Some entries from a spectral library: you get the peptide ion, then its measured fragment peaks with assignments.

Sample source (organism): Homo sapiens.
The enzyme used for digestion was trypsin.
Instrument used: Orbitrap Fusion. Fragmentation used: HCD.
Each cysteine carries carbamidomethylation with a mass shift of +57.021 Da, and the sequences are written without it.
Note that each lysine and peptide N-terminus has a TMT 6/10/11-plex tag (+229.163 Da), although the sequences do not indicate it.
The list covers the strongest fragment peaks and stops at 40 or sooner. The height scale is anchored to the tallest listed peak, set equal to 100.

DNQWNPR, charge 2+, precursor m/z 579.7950
[140.081] 17; [158.092] 17 y1-NH3; [159.091] 61 imm. W; [175.118] 32 y1; [212.138] 14;
[226.271] 23; [230.170] 35 intact tag; [243.108] 8 internal NQ; [248.180] 11; [255.144] 78 y2-NH3;
[272.171] 46 y2; [273.212] 12; [335.134] 10; [345.196] 39 b1; [364.681] 12;
[369.187] 29 y3-NH3; [386.214] 8 y3; [459.238] 26 b2; [476.265] 16; [559.302] 26 a3;
[571.279] 12 precursor-NH3^2; [572.294] 14 y4; [587.297] 100 b3; [700.350] 9 y5; [745.381] 27 a4;
[758.360] 13; [773.375] 39 b4; [790.401] 9; [797.364] 7 y6-NH3; [814.392] 77 y6;
[842.389] 8; [859.434] 13; [870.393] 9 b5-NH3; [887.418] 47 b5; [929.425] 18;
[984.440] 11; [986.445] 8; [1000.452] 29; [1001.457] 81; [1004.462] 54
Assignment confidence: firm, 99%

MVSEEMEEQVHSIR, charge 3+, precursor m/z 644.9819
[173.128] 7; [175.118] 27 y1; [225.098] 8 internal HS; [226.276] 12; [230.170] 14 intact tag;
[233.095] 6 internal EM-CO; [237.133] 7 internal VH; [240.097] 6; [241.080] 8 internal EE-H2O; [256.650] 23 y4^2;
[259.090] 6 internal EE; [261.089] 7 internal EM; [288.203] 6 y2; [333.215] 5 a1; [361.209] 20 b1;
[375.234] 32 y3; [460.278] 30 b2; [495.268] 11 y4-NH3; [512.293] 52 y4; [529.300] 13 b3-H2O;
[547.309] 24 b3; [611.361] 33 y5; [648.353] 13 a4; [658.345] 6 b4-H2O; [676.351] 61 b4;
[722.394] 13 y6-NH3; [739.418] 25 y6; [777.400] 22 a5; [805.394] 100 b5; [850.456] 7 y7-H2O;
[851.445] 5; [868.462] 27 y7; [936.435] 26 b6; [979.501] 7 y8-H2O; [980.489] 8;
[997.499] 21 y8; [1065.474] 19 b7; [1128.543] 8 y9; [1194.507] 12; [1322.585] 5 b9
Assignment confidence: firm, 99%

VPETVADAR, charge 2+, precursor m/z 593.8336
[158.092] 7 y1-NH3; [173.149] 4; [175.118] 18 y1; [175.156] 4; [186.123] 2;
[188.160] 4; [226.263] 7; [227.102] 5 internal PE; [229.129] 8 y2-NH3; [229.166] 2;
[230.169] 72 intact tag; [246.155] 100 y2; [248.180] 42; [301.243] 39 a1; [310.139] 3 internal PET-H2O;
[328.149] 8 internal PET; [329.237] 39 b1; [344.154] 2 y3-NH3; [409.204] 3; [415.192] 3 y4-NH3;
[427.218] 3 internal PETV; [444.761] 5; [515.280] 3; [555.333] 5 b3; [575.980] 2;
[580.827] 2; [613.277] 4 internal PETVAD; [632.334] 7 y6; [638.368] 2 b4-H2O; [656.380] 9 b4;
[755.443] 4 b5; [761.374] 3 y7; [840.418] 2 y8-H2O; [841.409] 3 y8-NH3; [858.428] 41 y8;
[941.511] 14 b7; [957.498] 3; [1028.532] 3; [1029.532] 11; [1031.541] 9
Assignment confidence: firm, 99%

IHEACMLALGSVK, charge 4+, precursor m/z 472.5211
[120.081] 17; [133.042] 10 imm. C(cam); [136.076] 10; [159.112] 10; [175.118] 17;
[209.091] 7; [226.283] 6; [230.170] 61 intact tag; [271.173] 10; [291.182] 6;
[301.203] 6; [305.181] 12 b3^2; [315.259] 15 a1; [340.699] 19 b4^2; [343.254] 36 b1;
[345.196] 9; [359.212] 18; [375.211] 35; [376.275] 100 y1; [387.254] 11;
[400.273] 8; [406.717] 33; [420.714] 93 b5^2; [440.731] 12; [441.227] 6;
[444.306] 27; [475.346] 14 y2; [480.312] 8 b2; [486.234] 28 b6^2; [513.356] 6;
[542.777] 10 b7^2; [558.322] 6; [562.377] 8 y3; [586.342] 6; [600.378] 6;
[601.387] 9 y4-H2O; [619.396] 16 y4; [680.393] 11 b4; [787.448] 7; [840.423] 12 b5
Assignment confidence: firm, 99%

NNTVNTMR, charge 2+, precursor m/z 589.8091
[158.093] 5 y1-NH3; [173.149] 4; [175.119] 31 y1; [188.159] 5; [226.270] 18;
[230.170] 26 intact tag; [289.132] 7 y2-NH3; [306.157] 4 y2; [331.216] 7; [332.221] 9;
[344.213] 8 b1; [458.257] 8 b2; [460.260] 9; [461.262] 26; [490.292] 12;
[504.220] 6 y4-NH3; [517.281] 17; [518.284] 100; [521.245] 4 y4; [531.310] 5 a3;
[559.297] 19 b3; [560.316] 8; [561.325] 100; [567.793] 6; [581.298] 10 precursor-NH3^2;
[620.318] 4 y5; [658.370] 14 b4; [721.363] 5 y6; [772.412] 15 b5; [829.438] 5;
[835.409] 6 y7; [855.442] 4 b6-H2O; [873.456] 8 b6; [949.457] 7; [1004.473] 4;
[1006.462] 6; [1020.483] 17; [1022.472] 12; [1023.492] 25; [1024.490] 29
Assignment confidence: firm, 99%